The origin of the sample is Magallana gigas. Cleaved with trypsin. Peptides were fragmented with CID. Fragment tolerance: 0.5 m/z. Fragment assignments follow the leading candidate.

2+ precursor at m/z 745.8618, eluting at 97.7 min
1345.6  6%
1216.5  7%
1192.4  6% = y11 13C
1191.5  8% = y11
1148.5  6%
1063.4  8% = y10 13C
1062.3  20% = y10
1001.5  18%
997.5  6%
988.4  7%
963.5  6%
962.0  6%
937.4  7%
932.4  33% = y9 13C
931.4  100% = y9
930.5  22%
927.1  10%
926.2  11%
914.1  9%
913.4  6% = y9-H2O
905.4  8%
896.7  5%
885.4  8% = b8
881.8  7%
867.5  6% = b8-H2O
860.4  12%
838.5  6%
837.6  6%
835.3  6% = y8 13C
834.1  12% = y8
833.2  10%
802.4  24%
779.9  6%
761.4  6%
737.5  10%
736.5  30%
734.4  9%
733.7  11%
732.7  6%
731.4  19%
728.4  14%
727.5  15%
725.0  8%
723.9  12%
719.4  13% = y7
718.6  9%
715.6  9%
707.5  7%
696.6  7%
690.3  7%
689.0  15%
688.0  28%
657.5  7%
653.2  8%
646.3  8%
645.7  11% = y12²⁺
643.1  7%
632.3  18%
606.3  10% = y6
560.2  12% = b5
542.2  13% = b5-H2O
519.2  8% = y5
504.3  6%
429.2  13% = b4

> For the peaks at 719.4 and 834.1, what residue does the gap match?
The gap equals 114.7 and corresponds to aspartate (D), which has a residue mass of 115.0.

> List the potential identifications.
{"LSVEMPDLSGGTER": 0.99}

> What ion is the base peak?
The ion observed at m/z 931.4 is y9. It represents the last 9 residues (PDLSGGTER), charge 1+.

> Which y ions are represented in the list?
y5, y6, y7, y8, y9, y10, y11 and y12.